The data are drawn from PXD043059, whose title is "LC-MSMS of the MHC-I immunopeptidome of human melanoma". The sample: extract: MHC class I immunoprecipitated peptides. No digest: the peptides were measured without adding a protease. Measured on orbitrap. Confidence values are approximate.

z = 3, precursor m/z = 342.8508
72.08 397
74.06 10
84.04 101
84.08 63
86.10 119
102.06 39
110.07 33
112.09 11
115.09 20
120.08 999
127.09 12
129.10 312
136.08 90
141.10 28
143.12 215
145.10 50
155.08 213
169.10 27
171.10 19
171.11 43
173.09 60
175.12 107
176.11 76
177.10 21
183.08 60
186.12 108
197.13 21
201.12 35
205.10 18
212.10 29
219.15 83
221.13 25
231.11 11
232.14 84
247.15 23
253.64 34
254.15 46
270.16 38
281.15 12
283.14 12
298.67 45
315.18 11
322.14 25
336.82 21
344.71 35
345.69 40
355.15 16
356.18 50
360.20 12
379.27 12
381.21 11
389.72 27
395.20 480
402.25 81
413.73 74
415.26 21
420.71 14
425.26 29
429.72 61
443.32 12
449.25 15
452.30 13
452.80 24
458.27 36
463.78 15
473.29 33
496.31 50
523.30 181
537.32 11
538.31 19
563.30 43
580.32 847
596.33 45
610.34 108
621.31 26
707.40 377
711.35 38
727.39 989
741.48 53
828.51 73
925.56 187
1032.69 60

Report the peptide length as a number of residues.
9 amino acid residues.

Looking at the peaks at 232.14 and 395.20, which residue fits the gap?
Peak-to-peak difference 163.06; matches tyrosine (Y), residue mass 163.06.

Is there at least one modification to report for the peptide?
No, there is none to report.

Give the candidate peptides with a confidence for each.
EAVFGKYGR
Confidence: very strong, 99%

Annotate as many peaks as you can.
84.04 [imm. E-H2O]; 84.08 [imm. K-NH3]; 102.06 [a1]; 112.09 [imm. R-NH3]; 120.08 [imm. F]; 136.08 [imm. Y]; 143.12 [internal-AV-CO]; 171.11 [internal-AV]; 173.09 [a2]; 175.12 [y1]; 177.10 [internal-FG-CO]; 183.08 [b2-H2O]; 186.12 [internal-GK]; 205.10 [internal-FG]; 219.15 [internal-VF-CO]; 232.14 [y2]; 247.15 [internal-VF]; 253.64 [y4-NH3(2+)]; 395.20 [y3]; 413.73 [y7(2+)]; 449.25 [y8(2+)]; 523.30 [y4]; 563.30 [y5-NH3]; 580.32 [y5]; 727.39 [y6]

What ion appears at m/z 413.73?
The ion observed at m/z 413.73 is y7(2+). It represents the last 7 residues (VFGKYGR), charge 2+.

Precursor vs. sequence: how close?
We calculate m/z 342.8504, so the error is +1.1 ppm.